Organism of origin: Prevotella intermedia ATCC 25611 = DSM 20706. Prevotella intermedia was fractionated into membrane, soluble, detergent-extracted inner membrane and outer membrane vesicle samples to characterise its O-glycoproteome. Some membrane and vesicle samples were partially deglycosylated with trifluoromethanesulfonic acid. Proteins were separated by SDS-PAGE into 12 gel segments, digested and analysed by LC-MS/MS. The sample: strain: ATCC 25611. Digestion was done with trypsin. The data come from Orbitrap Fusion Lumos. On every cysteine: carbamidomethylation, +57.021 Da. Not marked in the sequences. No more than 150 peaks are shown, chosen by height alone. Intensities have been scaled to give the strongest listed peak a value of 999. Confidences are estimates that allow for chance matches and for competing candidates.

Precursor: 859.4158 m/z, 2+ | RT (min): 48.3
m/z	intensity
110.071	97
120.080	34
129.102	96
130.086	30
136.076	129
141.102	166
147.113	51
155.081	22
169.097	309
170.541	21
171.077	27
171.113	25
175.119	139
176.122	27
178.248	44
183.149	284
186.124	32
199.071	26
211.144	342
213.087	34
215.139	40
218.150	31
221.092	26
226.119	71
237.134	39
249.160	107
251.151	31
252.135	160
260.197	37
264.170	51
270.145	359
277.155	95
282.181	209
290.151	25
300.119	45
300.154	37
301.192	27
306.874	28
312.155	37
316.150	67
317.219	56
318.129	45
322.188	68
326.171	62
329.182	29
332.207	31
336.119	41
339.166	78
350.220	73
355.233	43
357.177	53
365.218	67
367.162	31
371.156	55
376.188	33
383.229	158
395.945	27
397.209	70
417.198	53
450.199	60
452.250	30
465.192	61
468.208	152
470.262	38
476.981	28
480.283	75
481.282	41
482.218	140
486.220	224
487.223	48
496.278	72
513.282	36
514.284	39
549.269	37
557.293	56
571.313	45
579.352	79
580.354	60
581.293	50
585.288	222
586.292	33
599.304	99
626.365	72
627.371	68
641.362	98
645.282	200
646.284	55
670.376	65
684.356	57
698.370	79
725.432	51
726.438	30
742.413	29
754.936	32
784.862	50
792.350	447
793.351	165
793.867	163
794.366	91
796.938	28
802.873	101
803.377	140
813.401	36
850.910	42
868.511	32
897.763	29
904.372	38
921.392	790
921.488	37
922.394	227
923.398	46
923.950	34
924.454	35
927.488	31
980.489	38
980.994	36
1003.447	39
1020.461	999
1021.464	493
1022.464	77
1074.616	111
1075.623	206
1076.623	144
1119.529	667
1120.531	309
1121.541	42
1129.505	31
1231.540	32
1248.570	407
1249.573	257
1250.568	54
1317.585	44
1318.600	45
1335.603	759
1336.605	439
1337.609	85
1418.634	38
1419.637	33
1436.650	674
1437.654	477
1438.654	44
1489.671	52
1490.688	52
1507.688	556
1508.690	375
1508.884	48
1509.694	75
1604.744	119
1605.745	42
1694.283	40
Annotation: [(175.119, "y1 +R"), (322.188, "y2 +F"), (482.218, "y3 +C"), (645.282, "y4 +Y"), (792.350, "y5 +F"), (921.392, "y6 +E"), (1020.461, "y7 +V"), (1119.529, "y8 +V"), (1248.570, "y9 +E"), (1335.603, "y10 +S"), (1436.650, "y11 +T"), (1507.688, "y12 +A"), (1604.744, "y13 +P"), (802.873, "y13++"), (211.144, "b2 +LP"), (282.181, "b3 +A"), (383.229, "b4 +T"), (470.262, "b5 +S"), (599.304, "b6 +E"), (698.370, "b7 +V"), (465.192, "y3-NH3"), (904.372, "y6-NH3"), (1231.540, "y9-NH3"), (1317.585, "y10-H2O"), (1418.634, "y11-H2O"), (1489.671, "y12-H2O"), (793.867, "y13-H2O++"), (264.170, "b3-H2O"), (365.218, "b4-H2O"), (452.250, "b5-H2O"), (581.293, "b6-H2O"), (183.149, "a2"), (355.233, "a4"), (670.376, "a7"), (850.910, "precursor-NH3++"), (141.102, "internal PA-CO"), (169.097, "internal PA"), (252.135, "internal PAT-H2O"), (270.145, "internal PAT"), (300.119, "internal TSE-H2O"), (316.150, "internal SEV"), (318.129, "internal TSE"), (357.177, "internal PATS"), (376.188, "internal VEF"), (417.198, "internal TSEV"), (486.220, "internal PATSE"), (585.288, "internal PATSEV"), (120.080, "imm. F"), (136.076, "imm. Y"), (176.122, "y1 iso1"), (487.223, "internal PATSE iso1"), (586.292, "internal PATSEV iso1"), (646.284, "y4 iso1"), (793.351, "y5 iso1"), (794.366, "y13-H2O++ iso1"), (803.377, "y13++ iso1"), (922.394, "y6 iso1"), (923.398, "y6 iso2"), (1021.464, "y7 iso1"), (1022.464, "y7 iso2"), (1120.531, "y8 iso1"), (1121.541, "y8 iso2"), (1249.573, "y9 iso1"), (1250.568, "y9 iso2"), (1318.600, "y10-H2O iso1"), (1336.605, "y10 iso1"), (1337.609, "y10 iso2"), (1419.637, "y11-H2O iso1"), (1437.654, "y11 iso1"), (1438.654, "y11 iso2"), (1508.690, "y12 iso1"), (1509.694, "y12 iso2"), (1605.745, "y13 iso1")]
Peptide: LPATSEVVEFYCFR (0.99)
Modifications: only the fixed ones
Chemical formula: C79H116N18O23S
Calculated monoisotopic mass: 1716.8181 Da
Precursor mass error: -0.6 ppm
Bonds covered: 13 of 13
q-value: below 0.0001
Residues whose order the peaks leave open: none